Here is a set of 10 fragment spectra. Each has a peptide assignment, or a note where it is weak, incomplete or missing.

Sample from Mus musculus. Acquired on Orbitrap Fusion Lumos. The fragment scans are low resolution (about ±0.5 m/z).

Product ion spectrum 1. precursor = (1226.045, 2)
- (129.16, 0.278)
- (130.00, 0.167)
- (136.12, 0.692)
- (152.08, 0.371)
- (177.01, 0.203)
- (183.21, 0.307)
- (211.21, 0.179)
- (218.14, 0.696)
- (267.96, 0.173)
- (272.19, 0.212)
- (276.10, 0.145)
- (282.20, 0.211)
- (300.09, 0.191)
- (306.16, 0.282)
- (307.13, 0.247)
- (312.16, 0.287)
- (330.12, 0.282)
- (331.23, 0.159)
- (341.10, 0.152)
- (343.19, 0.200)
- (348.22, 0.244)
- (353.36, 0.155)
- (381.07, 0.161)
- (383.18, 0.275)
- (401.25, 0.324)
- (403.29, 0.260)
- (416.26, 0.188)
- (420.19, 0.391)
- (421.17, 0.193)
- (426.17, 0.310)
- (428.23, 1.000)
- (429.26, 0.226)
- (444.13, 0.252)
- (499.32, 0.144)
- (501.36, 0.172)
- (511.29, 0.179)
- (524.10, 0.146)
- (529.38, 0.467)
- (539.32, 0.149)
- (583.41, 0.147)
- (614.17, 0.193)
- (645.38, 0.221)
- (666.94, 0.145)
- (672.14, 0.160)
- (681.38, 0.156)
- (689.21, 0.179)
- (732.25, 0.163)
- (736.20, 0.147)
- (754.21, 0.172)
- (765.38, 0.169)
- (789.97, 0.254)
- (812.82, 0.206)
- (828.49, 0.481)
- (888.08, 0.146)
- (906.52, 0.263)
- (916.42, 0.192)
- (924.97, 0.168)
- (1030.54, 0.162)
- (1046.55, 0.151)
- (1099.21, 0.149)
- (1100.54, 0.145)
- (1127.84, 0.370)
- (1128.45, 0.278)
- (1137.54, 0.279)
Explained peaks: no ion series assigned
Sequence: unassigned

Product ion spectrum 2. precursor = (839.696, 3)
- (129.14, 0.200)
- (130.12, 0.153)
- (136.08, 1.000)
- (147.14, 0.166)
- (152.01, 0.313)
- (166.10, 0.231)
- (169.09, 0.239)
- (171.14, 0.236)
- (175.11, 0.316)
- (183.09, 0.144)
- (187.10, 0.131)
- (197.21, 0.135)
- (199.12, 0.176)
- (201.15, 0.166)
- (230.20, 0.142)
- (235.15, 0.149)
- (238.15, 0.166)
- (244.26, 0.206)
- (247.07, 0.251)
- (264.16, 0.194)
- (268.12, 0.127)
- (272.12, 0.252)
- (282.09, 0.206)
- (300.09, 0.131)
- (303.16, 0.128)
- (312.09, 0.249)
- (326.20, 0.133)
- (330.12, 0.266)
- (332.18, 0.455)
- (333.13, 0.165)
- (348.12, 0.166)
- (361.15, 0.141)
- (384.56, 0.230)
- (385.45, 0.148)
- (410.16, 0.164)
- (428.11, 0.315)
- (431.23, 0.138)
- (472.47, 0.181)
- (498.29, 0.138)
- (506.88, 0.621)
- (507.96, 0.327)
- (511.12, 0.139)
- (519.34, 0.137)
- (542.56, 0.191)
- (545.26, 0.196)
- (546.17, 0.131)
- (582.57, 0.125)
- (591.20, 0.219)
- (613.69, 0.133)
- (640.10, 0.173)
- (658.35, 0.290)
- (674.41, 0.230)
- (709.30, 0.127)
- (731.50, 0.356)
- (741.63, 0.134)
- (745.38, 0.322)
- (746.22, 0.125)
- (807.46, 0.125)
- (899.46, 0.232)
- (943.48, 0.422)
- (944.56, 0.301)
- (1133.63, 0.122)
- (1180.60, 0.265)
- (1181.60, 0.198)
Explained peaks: no ion series assigned
Sequence: not identified

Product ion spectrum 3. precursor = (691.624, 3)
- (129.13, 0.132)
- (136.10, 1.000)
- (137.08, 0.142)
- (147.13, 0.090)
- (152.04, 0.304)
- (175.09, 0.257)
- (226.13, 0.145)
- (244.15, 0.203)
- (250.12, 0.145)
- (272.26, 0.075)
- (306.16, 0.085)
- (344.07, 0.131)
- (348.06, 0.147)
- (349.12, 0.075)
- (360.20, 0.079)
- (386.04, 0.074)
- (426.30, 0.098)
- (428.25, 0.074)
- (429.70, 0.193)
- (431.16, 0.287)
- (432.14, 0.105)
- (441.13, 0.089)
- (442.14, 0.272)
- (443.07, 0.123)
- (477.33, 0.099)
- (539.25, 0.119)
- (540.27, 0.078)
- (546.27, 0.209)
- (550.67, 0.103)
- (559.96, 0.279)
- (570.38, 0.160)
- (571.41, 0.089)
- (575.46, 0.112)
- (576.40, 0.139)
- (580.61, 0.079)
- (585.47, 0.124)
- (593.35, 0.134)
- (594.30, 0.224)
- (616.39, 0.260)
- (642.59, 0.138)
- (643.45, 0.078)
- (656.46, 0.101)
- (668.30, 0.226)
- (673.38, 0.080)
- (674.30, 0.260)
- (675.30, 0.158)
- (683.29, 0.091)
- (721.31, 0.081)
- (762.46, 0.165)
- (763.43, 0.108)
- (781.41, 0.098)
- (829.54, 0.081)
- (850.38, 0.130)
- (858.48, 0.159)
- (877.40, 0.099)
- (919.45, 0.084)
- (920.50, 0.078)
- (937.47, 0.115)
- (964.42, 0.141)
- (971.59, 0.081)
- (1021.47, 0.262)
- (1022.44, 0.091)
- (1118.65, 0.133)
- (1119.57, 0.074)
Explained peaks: 175.09 y1+ +R, 152.04 y3++ +GA, 360.20 y4+ +G, 431.16 y5+ +A, 546.27 y6+ +D, 675.30 y7+ +E, 762.46 y8+ +S, 877.40 y9+ +D, 964.42 y10+ +S, 1021.47 y11+ +G, 559.96 y12++ +P, 539.25 b4+, 668.30 b5+ +E, 781.41 b6+ +L, 656.46 b12++, 226.13 b2-H3PO4+, 306.16 b2-H2O+, 683.29 b6-H3PO4+, 850.38 b7-H2O+, 386.04 b7-H3PO4++, 937.47 b8-H2O+, 129.13 a1+, 432.14 y5+ M+1, 1022.44 y11+ M+1
Sequence: RS(ph)SQELSSPGSDSEDAGGAR
Confidence in the match: 0.55
Other candidates: RSS(ph)QELSSPGSDSEDAGGAR (confidence 0.45)

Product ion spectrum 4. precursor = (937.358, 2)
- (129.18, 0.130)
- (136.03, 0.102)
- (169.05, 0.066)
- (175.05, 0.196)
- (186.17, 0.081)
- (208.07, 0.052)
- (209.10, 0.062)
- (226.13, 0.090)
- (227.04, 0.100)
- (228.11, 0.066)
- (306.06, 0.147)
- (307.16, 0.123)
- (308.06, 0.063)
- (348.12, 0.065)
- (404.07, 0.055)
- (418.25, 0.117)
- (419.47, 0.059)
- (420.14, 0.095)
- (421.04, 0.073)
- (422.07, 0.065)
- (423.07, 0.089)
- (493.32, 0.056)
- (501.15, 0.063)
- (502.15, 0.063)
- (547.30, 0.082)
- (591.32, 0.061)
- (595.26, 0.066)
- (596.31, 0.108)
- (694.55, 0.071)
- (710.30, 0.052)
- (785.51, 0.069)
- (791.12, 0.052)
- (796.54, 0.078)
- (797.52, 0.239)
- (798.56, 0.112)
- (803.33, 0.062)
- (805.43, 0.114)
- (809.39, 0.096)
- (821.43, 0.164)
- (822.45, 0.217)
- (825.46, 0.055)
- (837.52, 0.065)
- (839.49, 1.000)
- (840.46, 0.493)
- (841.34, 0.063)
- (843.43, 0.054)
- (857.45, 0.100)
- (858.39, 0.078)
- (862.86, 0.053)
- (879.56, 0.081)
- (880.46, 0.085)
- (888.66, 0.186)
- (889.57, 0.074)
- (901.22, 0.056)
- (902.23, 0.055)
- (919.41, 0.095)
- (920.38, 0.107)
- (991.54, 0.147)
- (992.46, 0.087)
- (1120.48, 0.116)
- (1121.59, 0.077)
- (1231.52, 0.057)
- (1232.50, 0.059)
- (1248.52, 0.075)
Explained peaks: 175.05 y1+ +R, 418.25 y4+ +GGE, 547.30 y5+ +E, 805.43 y7+ +EE, 991.54 y9+ +GE, 1120.48 y10+ +E, 1248.52 y11+ +Q, 186.17 b2+ +KG, 1231.52 y11-NH3+, 169.05 b2-NH3+, 785.51 b8-H3PO4+, 888.66 precursor-H3PO4++, 992.46 y9+ M+1, 1121.59 y10+ M+1
Sequence: KGS(ph)GSEQEGEEEEGGER
Confidence in the match: 0.65
Other candidates: KGSGS(ph)EQEGEEEEGGER (confidence 0.35)

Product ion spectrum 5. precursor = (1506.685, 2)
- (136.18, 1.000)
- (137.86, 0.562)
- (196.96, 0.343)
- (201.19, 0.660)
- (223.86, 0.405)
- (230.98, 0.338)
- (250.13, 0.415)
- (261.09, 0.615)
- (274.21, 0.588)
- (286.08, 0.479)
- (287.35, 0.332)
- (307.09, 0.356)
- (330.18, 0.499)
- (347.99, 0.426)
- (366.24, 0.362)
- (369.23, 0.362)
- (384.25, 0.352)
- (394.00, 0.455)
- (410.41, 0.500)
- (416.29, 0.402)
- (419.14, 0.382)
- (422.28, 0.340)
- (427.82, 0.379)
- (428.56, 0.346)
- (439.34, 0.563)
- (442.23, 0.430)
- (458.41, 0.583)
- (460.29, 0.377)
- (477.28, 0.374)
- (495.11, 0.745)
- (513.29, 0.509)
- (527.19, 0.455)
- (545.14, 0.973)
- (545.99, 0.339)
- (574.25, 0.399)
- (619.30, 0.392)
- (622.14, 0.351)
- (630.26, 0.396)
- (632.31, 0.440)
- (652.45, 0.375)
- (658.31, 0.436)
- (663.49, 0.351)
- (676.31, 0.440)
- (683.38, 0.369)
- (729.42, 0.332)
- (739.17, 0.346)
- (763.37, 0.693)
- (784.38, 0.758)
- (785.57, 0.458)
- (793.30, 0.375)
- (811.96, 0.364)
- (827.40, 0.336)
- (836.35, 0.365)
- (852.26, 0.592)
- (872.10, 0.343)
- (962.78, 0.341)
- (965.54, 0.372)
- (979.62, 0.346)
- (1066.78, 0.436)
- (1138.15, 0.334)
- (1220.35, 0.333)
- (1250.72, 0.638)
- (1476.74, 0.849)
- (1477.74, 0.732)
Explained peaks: no ion series assigned
Sequence: unidentified

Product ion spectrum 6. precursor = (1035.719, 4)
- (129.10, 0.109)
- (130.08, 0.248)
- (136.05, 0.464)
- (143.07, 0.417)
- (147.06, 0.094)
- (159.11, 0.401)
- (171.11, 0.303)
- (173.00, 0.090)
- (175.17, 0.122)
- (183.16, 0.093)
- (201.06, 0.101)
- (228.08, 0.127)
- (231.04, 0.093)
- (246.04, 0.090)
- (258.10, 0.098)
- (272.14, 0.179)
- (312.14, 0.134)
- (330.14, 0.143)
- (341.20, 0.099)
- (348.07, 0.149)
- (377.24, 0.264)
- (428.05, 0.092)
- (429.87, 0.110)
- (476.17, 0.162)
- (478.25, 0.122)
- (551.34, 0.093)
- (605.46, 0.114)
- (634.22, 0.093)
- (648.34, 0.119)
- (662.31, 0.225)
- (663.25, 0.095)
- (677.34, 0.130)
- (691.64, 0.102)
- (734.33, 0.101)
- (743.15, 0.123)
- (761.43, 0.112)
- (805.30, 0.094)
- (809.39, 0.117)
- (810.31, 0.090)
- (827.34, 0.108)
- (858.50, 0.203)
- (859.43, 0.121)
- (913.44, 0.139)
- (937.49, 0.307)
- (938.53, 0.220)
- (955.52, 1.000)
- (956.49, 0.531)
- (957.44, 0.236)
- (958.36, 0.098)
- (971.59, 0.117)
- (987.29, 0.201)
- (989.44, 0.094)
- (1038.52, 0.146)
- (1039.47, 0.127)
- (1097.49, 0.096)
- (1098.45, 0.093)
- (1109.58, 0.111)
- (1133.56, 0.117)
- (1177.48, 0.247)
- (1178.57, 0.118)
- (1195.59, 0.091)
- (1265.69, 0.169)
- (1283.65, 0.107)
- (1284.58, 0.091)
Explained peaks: 147.06 y1+ +K, 377.24 y3+ +TE, 476.17 y4+ +V, 605.46 y5+ +E, 662.31 y6+ +G, 761.43 y7+ +V, 858.50 y8+ +P, 429.87 y8++, 955.52 y9+ +P, 478.25 y9++, 171.11 b2+ +AV, 272.14 b3+ +T, 129.10 y1-H2O+, 130.08 y1-NH3+, 258.10 y2-H2O+, 1038.52 y10-H3PO4+, 1109.58 y11-H3PO4+, 1265.69 y13-H3PO4+, 971.59 y19-H3PO4++, 341.20 b4-H2O+, 913.44 b9-H3PO4+, 1097.49 b11-H3PO4+, 1177.48 b11-H2O+, 1283.65 b12-H3PO4+, 143.07 a2+, 937.49 b18-H3PO4++ or y9-H2O+, 1195.59 b11+ or y23-H3PO4++, 159.11 immonium W, 663.25 y6+ M+1, 859.43 y8+ M+1, 956.49 y9+ M+1, 1178.57 b11-H2O+ M+1, 1284.58 b12-H3PO4+ M+1
Sequence: AVTSAEERS(ph)PSWISASMTEPLEHAEGVAT(ph)PPVGEVTEK
Confidence in the match: 0.35
Other candidates: AVTSAEERS(ph)PSWIS(ph)ASMTEPLEHAEGVATPPVGEVTEK (confidence 0.10); AVTSAEERS(ph)PSWISAS(ph)MTEPLEHAEGVATPPVGEVTEK (confidence 0.10); AVTS(ph)AEERSPSWISASMTEPLEHAEGVAT(ph)PPVGEVTEK (confidence 0.10)

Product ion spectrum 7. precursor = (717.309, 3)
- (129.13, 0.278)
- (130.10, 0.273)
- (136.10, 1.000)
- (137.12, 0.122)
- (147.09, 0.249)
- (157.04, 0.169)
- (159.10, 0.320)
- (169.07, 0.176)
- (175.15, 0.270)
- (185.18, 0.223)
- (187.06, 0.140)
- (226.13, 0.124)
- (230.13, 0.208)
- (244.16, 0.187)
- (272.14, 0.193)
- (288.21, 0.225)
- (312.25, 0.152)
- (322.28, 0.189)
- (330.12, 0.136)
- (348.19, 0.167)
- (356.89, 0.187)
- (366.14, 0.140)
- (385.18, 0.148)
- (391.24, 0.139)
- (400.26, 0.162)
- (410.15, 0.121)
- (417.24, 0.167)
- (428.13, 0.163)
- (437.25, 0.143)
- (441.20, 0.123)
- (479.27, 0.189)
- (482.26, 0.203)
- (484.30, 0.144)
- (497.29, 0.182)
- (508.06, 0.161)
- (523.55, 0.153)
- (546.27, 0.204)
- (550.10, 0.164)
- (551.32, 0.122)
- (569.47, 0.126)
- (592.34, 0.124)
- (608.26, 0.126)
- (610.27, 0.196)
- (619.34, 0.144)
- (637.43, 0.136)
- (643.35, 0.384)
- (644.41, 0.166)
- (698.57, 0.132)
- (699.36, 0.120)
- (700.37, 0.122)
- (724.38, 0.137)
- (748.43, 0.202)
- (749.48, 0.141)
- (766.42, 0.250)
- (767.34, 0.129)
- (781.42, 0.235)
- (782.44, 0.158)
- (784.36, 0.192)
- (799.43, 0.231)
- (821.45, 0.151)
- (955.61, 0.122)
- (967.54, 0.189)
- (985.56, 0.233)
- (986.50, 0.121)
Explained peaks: 175.15 y1+ +R, 288.21 y2+ +L, 417.24 y3+ +E, 546.27 y4+ +E, 643.35 y5+ +P, 497.29 b4+, 610.27 b5+ +I, 784.36 b7+ +SS, 441.20 b8++ +P, 799.43 y7-H3PO4+, 400.26 y3-NH3+ or y7-H3PO4++, 159.10 immonium W, 644.41 y5+ M+1
Sequence: ETEHISSPWGESS(ph)PEELR
Confidence in the match: 0.85
Other candidates: ETEHISSPWGES(ph)SPEELR (confidence 0.15)
Intensity explained: 23%; Bonds covered: 9 of 17

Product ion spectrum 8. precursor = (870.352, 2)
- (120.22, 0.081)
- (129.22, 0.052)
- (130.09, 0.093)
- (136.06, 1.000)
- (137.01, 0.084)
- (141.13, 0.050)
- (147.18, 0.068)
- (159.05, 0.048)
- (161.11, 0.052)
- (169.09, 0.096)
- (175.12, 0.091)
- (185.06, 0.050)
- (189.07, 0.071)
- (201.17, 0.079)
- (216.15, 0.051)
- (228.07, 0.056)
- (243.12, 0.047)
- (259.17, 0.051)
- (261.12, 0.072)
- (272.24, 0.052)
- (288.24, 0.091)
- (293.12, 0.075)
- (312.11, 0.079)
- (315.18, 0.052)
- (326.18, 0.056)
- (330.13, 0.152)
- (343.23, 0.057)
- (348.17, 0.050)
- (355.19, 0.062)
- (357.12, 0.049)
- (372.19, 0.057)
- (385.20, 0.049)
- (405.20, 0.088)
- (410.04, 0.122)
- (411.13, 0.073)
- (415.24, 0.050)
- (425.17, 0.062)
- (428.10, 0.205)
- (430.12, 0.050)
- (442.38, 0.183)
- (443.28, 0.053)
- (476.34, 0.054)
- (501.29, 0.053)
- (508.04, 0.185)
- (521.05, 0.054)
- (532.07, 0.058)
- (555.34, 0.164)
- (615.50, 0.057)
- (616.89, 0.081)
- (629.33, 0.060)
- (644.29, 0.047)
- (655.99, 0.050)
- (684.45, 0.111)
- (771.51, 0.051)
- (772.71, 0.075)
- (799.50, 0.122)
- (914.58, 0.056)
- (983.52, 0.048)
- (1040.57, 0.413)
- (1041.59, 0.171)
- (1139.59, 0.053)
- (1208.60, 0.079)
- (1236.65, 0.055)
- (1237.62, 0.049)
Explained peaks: 175.12 y1+ +R, 288.24 y2+ +I, 385.20 y3+ +P, 442.38 y4+ +G, 555.34 y5+ +L, 684.45 y6+ +E, 799.50 y7+ +D, 914.58 y8+ +D, 189.07 b2+ +TS, 983.52 y9-H3PO4+, 1040.57 y10-H3PO4+, 1139.59 y11-H3PO4+, 405.20 b4-H3PO4+, 161.11 a2+, 120.22 immonium F, 443.28 y4+ M+1, 1041.59 y10-H3PO4+ M+1
Sequence: TSFS(ph)VGS(ph)DDELGPIR
Confidence in the match: 0.70
Other candidates: TS(ph)FSVGS(ph)DDELGPIR (confidence 0.15); T(ph)SFSVGS(ph)DDELGPIR (confidence 0.10)

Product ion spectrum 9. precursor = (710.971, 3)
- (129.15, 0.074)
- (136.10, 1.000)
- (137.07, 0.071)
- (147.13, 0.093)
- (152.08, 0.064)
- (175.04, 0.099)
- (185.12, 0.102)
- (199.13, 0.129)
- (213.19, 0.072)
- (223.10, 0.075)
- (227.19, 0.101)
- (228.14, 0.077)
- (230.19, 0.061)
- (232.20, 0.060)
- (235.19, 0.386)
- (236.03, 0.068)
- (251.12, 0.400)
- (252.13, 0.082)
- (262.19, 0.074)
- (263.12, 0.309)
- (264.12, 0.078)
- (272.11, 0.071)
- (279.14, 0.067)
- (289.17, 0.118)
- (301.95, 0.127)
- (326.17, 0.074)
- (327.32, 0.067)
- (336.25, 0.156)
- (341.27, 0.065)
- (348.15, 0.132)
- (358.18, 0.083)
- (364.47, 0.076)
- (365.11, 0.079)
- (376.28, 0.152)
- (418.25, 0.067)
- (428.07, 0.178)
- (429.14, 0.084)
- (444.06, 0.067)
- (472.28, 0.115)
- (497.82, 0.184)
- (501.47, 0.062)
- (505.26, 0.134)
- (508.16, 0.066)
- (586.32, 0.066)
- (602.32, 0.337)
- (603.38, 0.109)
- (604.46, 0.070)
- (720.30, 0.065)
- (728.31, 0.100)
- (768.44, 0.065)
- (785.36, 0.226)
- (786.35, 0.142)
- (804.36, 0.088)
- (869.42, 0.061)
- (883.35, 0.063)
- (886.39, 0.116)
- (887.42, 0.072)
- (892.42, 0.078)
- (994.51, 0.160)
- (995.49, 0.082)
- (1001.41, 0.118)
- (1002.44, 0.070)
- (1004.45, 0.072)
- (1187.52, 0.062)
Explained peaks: 175.04 y1+ +R, 289.17 y2+ +N, 418.25 y3+ +E, 505.26 y4+ +S, 602.32 y5+ +P, 301.95 y5++, 883.35 y8+ +GGS(ph), 263.12 b2+ +YV, 376.28 b3+ +L, 272.11 y2-NH3+, 336.25 y6-H3PO4++, 728.31 y7-H3PO4+, 785.36 y8-H3PO4+, 1001.41 y10-H3PO4+, 501.47 y10-H3PO4++, 1187.52 y12-H3PO4+, 869.42 y16-H2O++, 358.18 b3-H2O+, 586.32 b5-NH3+, 235.19 a2+, 886.39 y9-H3PO4+ or y17-H3PO4++, 136.10 immonium Y, 786.35 y8-H3PO4+ M+1, 1002.44 y10-H3PO4+ M+1
Sequence: YVLLNDQADDTGGS(ph)PSENR
Confidence in the match: 0.99
Intensity explained: 52%; Bonds covered: 8 of 18

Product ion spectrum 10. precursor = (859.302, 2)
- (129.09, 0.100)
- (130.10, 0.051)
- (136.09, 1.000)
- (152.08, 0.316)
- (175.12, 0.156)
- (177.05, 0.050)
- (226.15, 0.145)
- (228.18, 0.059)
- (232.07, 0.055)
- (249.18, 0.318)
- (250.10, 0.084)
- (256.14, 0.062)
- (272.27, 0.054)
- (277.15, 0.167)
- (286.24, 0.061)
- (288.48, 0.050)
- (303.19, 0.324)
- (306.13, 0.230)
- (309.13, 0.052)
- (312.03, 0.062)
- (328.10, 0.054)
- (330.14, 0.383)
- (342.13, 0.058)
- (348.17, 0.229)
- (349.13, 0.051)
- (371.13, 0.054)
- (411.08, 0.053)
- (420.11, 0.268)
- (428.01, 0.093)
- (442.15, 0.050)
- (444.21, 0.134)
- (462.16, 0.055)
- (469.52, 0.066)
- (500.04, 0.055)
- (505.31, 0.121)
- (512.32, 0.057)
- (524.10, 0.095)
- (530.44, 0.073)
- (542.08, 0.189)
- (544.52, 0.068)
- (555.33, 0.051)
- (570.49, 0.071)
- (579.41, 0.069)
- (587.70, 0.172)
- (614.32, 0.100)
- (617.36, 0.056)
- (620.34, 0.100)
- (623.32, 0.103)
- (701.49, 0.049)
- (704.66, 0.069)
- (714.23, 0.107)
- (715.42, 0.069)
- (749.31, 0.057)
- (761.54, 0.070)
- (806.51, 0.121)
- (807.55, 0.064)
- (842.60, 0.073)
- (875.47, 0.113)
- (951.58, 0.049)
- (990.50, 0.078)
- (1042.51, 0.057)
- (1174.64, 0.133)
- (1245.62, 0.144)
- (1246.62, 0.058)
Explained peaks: 175.12 y1+ +R, 303.19 y2+ +K, 505.31 y4+ +SD, 620.34 y5+ +D, 749.31 y6+ +E, 806.51 y7+ +G, 277.15 b2+ +LY, 348.17 b3+ +A, 286.24 y2-NH3+, 875.47 y8-H3PO4+, 990.50 y9-H3PO4+, 579.41 y10-H3PO4++, 330.14 b3-H2O+, 249.18 a2+, 136.09 immonium Y, 807.55 y7+ M+1
Sequence: LYADS(ph)DS(ph)GEDSDKR
Confidence in the match: 0.99
Intensity explained: 44%; Bonds covered: 8 of 13